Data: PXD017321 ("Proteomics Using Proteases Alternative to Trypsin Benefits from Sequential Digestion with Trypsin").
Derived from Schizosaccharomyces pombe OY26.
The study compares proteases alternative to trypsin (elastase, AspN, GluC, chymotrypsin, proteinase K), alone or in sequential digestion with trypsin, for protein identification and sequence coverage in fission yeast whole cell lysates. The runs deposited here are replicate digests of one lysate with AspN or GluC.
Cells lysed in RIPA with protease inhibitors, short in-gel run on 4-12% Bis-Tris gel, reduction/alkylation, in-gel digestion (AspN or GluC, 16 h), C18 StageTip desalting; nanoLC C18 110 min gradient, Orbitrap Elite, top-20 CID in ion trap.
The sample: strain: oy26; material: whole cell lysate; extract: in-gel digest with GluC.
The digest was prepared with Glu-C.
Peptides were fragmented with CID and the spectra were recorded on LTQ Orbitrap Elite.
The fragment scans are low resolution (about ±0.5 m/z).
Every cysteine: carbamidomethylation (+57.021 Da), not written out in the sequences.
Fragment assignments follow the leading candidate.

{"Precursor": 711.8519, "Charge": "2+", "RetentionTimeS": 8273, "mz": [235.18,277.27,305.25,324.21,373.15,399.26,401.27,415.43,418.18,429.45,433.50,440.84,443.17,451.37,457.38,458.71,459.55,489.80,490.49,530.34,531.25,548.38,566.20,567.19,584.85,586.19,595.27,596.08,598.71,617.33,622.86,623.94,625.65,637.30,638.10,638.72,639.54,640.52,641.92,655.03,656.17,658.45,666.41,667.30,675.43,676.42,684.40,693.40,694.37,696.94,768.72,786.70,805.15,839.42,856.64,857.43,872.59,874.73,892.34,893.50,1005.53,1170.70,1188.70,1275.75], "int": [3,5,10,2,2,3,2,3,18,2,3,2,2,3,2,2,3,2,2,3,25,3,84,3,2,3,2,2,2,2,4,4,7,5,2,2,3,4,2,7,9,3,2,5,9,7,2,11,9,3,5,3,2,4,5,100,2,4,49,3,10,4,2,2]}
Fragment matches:
y2: 235.18
b2: 305.25
b3: 418.18
b4: 531.25
y5: 566.20
y5 iso1: 567.19
y6: 637.30
y6 iso1: 638.10
b8-H2O: 839.42
b8: 857.43
y9: 892.34
y9 iso1: 893.50
y10: 1005.53
b11: 1188.70
b12: 1275.75
Sequences that fit:
1. [Delta:H(2)C(2)]-FMILPTGAPSFSE, 85%
Modified residues: an acetaldehyde adduct on the N-terminus
Error: -0.6 ppm
Backbone bonds with an ion: 7 of 12
Protein match: Enolase 1-1 (eno101, P40370)
Location: 169-181
Organism: Schizosaccharomyces pombe
Residues whose order the peaks leave open: F1-M2, P5-G7, P9-F11